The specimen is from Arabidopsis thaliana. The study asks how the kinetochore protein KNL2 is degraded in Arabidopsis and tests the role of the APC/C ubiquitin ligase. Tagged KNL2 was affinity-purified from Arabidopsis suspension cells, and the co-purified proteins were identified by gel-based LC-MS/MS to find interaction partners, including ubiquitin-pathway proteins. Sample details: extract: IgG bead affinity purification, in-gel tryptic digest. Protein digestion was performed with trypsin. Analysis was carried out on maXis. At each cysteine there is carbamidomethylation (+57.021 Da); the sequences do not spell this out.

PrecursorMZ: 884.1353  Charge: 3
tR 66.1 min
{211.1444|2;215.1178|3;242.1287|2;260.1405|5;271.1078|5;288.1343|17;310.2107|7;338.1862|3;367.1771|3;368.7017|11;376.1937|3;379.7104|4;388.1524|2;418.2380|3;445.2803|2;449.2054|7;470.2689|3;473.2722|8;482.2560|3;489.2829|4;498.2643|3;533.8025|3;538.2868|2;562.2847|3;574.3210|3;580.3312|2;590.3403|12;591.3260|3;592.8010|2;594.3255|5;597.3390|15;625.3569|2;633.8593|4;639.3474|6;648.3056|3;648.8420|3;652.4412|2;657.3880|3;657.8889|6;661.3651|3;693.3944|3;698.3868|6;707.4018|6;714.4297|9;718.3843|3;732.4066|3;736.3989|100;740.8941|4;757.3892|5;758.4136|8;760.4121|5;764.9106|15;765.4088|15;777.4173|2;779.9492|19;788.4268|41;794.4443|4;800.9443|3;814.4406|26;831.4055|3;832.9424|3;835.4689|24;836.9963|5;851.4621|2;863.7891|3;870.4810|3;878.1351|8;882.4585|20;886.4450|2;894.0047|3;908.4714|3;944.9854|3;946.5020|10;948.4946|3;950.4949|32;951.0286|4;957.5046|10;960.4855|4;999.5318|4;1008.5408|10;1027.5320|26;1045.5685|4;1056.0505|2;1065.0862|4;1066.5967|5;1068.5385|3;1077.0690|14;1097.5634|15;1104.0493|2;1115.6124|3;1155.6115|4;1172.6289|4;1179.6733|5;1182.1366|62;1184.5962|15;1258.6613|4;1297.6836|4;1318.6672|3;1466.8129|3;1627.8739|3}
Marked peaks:
- 211.1444: PI internal
- 260.1405: a(2)
- 288.1343: b(2)
- 310.2107: PIV internal
- 338.1862: y(2)
- 367.1771: b(3)-18
- 368.7017: y(6)^2
- 418.2380: y(7)^2
- 449.2054: SFDV internal
- 562.2847: PTSLY internal
- 592.8010: y(10)^2
- 594.3255: PKPDGV internal
- 597.3390: b(5)
- 639.3474: y(5)
- 718.3843: y(6)-18
- 736.3989: y(6)
- 777.4173: b(14)^2
- 788.4268: y(21)^3
- 835.4689: y(7)
- 878.1351: parent-18^3
- 908.4714: b(16)^2
- 950.4949: y(8)
- 1027.5320: y(18)^2
- 1077.0690: y(19)^2
- 1097.5634: y(9)
- 1182.1366: y(21)^2
- 1184.5962: y(10)
- 1297.6836: y(11)
- 1466.8129: b(13)
ID: WTPIVYPKPDGVLSFDVPTSLYR
Certainty: secure, 99%
Molecular formula: C127H188N28O34
Calculated monoisotopic mass: 2649.3843 Da
Bond coverage: 11 of 22
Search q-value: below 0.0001
Neutral mass: 2649.384 Da